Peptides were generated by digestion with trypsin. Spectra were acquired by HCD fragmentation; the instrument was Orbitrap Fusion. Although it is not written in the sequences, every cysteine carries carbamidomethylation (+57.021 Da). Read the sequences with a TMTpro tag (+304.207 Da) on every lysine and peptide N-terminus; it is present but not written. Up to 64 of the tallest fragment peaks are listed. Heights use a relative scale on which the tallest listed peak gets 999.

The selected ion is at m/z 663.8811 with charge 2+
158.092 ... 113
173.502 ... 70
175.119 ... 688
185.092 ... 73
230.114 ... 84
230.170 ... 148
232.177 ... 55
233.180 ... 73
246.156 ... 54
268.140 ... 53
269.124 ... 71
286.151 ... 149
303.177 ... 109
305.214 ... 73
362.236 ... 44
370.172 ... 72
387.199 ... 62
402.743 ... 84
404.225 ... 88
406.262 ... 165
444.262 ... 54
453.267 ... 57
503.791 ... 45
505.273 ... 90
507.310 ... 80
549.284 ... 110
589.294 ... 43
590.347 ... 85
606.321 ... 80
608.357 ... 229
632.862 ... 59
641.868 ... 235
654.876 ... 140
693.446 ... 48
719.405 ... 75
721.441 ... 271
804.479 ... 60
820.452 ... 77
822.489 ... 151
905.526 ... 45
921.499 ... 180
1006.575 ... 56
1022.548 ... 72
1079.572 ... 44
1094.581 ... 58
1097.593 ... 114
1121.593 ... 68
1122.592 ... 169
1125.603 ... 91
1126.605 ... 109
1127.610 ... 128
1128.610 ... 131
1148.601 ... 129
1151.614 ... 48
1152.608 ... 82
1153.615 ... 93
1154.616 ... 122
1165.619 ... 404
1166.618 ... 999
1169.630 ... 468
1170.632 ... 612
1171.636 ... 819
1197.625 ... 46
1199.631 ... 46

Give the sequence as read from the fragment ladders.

The precursor at m/z 663.8811, charge 2+, has a neutral mass of 1325.748 Da.

From the C-terminus, the y series, with water plus one proton (19.018) as its origin:
y1 175.119: +156.101 = R
y2 303.177: +128.058 = Q
y3 404.225: +101.048 = T
y4 505.273: +101.048 = T
y5 606.321: +101.048 = T
y6 719.405: +113.084 = L/I
y7 820.452: +101.047 = T
y8 921.499: +101.047 = T
Whole peptide (MH+) minus the last y ion: 405.26 = T with the terminal +304.21

Start at 1.007 (a proton) and follow the b series from the N-terminus:
b1 406.262: +405.255 = T with the terminal +304.21
b2 507.310: +101.048 = T
b3 608.357: +101.047 = T
b4 721.441: +113.084 = L/I
b5 822.489: +101.048 = T

This spectrum was matched to TTTLTTTQR, which has a computed mass of 1325.748 Da. Note that the steps do not separate L from I.

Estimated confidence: very high
Annotation: 158.092: y1-NH3, 175.119: y1, 286.151: y2-NH3, 303.177: y2, 305.214: cleaved tag, 387.199: y3-NH3, 404.225: y3, 406.262: b1, 505.273: y4, 507.310: b2, 589.294: y5-NH3, 590.347: b3-H2O, 606.321: y5, 608.357: b3, 654.876: precursor-H2O 2+, 693.446: a4, 719.405: y6, 721.441: b4, 804.479: b5-H2O, 820.452: y7, 822.489: b5, 905.526: b6-H2O, 921.499: y8, 1006.575: b7-H2O